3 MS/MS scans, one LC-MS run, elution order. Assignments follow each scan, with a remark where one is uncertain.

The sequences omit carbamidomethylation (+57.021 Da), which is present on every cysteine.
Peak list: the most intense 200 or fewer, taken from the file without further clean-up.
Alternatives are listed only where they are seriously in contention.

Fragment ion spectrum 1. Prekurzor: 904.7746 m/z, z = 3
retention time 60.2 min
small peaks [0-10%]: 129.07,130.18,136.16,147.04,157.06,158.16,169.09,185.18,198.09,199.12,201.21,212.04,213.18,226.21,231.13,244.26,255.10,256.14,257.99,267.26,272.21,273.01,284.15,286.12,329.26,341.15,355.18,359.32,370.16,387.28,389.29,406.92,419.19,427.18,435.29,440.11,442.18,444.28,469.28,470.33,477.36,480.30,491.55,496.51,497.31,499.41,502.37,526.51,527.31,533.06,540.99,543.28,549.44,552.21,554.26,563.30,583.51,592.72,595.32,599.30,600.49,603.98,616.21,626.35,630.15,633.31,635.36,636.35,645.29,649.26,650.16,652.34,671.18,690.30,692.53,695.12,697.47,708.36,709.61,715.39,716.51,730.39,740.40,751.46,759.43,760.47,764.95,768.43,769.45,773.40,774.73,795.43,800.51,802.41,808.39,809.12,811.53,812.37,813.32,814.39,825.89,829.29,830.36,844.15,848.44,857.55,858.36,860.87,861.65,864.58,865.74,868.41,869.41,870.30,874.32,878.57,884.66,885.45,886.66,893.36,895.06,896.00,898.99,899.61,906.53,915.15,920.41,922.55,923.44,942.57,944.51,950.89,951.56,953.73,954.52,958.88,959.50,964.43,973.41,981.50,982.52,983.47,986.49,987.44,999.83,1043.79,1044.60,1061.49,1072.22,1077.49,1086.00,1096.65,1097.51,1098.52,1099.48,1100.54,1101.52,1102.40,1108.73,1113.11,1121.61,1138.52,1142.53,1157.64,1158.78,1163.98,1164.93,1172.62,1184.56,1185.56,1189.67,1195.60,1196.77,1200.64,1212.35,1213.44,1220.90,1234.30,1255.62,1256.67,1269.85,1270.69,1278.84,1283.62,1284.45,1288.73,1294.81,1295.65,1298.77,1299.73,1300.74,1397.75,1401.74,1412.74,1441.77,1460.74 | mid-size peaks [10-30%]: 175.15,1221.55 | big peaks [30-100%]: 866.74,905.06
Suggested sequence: no peptide assigned
Measured neutral mass: 2711.302 Da

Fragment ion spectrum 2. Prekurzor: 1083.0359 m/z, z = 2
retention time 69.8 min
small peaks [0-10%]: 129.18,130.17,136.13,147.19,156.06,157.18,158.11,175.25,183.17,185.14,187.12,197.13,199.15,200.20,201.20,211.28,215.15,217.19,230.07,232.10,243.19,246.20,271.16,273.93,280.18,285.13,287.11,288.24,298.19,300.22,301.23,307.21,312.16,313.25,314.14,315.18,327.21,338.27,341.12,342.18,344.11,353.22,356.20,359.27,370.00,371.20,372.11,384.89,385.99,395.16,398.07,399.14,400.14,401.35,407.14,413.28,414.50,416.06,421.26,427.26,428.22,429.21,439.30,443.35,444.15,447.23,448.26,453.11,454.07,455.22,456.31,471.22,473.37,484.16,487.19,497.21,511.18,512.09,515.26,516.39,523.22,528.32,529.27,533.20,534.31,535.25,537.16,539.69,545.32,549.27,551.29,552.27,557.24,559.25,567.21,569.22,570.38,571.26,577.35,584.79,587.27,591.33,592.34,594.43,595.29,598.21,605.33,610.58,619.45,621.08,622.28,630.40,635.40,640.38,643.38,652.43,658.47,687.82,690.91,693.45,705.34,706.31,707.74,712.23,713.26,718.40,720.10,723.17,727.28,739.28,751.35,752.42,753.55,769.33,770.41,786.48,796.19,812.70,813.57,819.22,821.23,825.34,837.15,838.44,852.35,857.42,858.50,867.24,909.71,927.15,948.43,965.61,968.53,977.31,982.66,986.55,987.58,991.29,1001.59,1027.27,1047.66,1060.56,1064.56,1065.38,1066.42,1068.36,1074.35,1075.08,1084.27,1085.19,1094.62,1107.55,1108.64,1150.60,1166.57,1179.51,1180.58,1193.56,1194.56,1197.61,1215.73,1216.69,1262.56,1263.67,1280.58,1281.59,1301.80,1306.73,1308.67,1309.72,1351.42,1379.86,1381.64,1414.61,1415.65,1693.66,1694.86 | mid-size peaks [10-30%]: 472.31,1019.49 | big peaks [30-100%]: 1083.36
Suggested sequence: IAQSEAELISDEAQADLALR with a sodium ion in place of a proton (+21.982 Da) (unlocalised) (90%)
Source protein: Unconventional myosin-VI (MYO6, Q9UM54)
Measured neutral mass: 2164.057 Da
Ion assignments: y(4) (472.31), y(1) (175.25), parent-H2O++ (1074.35), b(11) (1179.51), y(9) (986.55), b(11) iso1 (1180.58), y(4) iso1 (473.37), b(2) (185.14), b(7) (751.35), b(5)-NH3 (534.31), y(9) iso1 (987.58), a(2) (157.18), b(12) (1308.67), b(5) (551.29), y(3)-NH3 (342.18), b(3) (313.25), y(2)-NH3 (271.16), a(5) (523.22), y(8) (857.42), b(7) iso1 (752.42), y(6) (658.47), y(3) (359.27), y(2) (288.24), y(8) iso1 (858.50), b(6) (622.28), y(9)-H2O (968.53), b(6)-NH3 (605.33), a(3) (285.13), y(7) (786.48), b(10) (1064.56), b(5)-H2O (533.20), b(12) iso1 (1309.72), y(6)-H2O (640.38), b(5)-NH3 iso1 (535.25)

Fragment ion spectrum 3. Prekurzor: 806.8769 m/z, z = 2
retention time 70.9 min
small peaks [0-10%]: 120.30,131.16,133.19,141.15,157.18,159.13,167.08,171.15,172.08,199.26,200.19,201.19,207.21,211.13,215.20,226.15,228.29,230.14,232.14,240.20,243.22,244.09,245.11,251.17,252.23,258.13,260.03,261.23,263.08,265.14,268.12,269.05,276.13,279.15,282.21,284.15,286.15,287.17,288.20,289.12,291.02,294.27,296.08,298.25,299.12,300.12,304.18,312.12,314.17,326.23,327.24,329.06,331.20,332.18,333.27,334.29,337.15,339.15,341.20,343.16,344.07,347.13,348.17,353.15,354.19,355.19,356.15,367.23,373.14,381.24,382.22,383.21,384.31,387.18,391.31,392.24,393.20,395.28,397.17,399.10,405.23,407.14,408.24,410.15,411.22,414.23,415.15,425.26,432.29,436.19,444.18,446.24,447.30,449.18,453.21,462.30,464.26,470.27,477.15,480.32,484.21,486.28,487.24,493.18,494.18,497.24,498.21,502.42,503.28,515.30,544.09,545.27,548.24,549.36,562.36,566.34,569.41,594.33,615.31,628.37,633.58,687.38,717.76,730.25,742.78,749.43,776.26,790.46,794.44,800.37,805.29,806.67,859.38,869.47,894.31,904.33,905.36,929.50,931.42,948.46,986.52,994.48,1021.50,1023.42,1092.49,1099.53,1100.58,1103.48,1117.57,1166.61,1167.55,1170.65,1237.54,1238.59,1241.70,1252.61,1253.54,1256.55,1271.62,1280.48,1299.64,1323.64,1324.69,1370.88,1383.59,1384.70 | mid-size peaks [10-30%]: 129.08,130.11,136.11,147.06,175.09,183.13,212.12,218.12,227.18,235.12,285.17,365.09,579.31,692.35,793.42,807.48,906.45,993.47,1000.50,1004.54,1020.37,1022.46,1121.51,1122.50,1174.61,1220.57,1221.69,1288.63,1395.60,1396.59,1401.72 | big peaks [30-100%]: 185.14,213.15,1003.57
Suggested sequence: GTAYVVYEDIFDAK and a sodium ion in place of a proton (+21.982 Da), position not fixed by the fragments (90%)
Source protein: Splicing factor 3B subunit 6 (SF3B6, Q9Y3B4)
Measured neutral mass: 1611.739 Da
Ion assignments: b(3)-H2O (212.12), y(9) (1121.51), imm Y (136.11), b(12) (1395.60), b(9) (1020.37), y(8) (1022.46), y(9) iso1 (1122.50), y(2) (218.12), b(12) iso1 (1396.59), y(10) (1220.57), y(1) (147.06), y(1)-H2O (129.08), y(10) iso1 (1221.69), y(11)++ (692.35), a(4) (365.09), y(2)-H2O (200.19), y(8) iso1 (1023.42), b(9) iso1 (1021.50), b(2)-H2O (141.15), b(4) (393.20), b(3) (230.14), y(11) (1383.59), b(2) (159.13), y(6) (730.25), a(5) (464.26), y(9)-H2O (1103.48), y(4) (480.32), b(11) (1280.48), y(7) (859.38)

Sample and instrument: The sample was taken from Homo sapiens. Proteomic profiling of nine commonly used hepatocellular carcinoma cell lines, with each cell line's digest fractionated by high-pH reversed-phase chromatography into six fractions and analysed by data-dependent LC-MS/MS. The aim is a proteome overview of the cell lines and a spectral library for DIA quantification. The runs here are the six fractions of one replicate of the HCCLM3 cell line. Cells lysed in T-PER with sonication, FASP trypsin digestion, high-pH reversed-phase tip fractionation into six fractions; nanoLC C18 80-min gradient on Orbitrap Fusion Lumos, DDA with HCD and ion-trap MS2. Experimental condition: run type: fraction series; strain: HCCLM3; material: cultured cells; health: hepatocellular carcinoma; medium: DMEM with 10% fetal bovine serum; extract: whole-cell lysate tryptic peptides, high-pH reversed-phase fractionated; fraction: 3. Proteins were digested with trypsin. Fragmentation technique: HCD. Expect fragment mass errors of up to 0.5 m/z.